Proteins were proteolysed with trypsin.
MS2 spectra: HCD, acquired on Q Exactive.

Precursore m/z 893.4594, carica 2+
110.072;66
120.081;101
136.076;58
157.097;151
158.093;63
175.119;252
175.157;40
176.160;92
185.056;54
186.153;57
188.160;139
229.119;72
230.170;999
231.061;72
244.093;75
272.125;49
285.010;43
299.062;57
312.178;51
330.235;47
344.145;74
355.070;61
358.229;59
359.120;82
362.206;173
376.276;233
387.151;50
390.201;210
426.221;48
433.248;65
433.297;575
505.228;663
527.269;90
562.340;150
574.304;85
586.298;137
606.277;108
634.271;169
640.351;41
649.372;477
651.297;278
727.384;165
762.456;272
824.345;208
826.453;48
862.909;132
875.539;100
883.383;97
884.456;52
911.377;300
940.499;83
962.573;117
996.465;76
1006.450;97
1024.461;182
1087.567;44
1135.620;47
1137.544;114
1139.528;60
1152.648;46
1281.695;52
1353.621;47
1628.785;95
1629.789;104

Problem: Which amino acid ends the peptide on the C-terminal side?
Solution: The residue is lysine (K).

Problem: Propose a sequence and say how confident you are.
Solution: [TMT6plex]-C[Carbamidomethyl]DEW[Trp->Kynurenin]SIISEGK[TMT6plex] (90%)

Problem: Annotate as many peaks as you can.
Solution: tag ion at 230.170; a1 at 362.206; y1 at 376.276; b1 at 390.201; y2 at 433.297; b2 at 505.228; y3 at 562.340; a3 at 606.277; b3 at 634.271; y4 at 649.372; y5 at 762.456; b4 at 824.345; y6 at 875.539; a5 at 883.383; prec-18(2+) at 884.456; b5 at 911.377; y7 at 962.573; a6 at 996.465; b6-18 at 1006.450; b6 at 1024.461; y8-17 at 1135.620; b7 at 1137.544; y8 at 1152.648; y9 at 1281.695; b9 at 1353.621

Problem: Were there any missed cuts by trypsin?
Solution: None were missed.

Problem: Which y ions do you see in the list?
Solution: y1, y2, y3, y4, y5, y6, y7, y8 and y9.

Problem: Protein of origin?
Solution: Serotransferrin (Tf, Q921I1), residues 373 to 383; number of other genes with the same peptide: 1.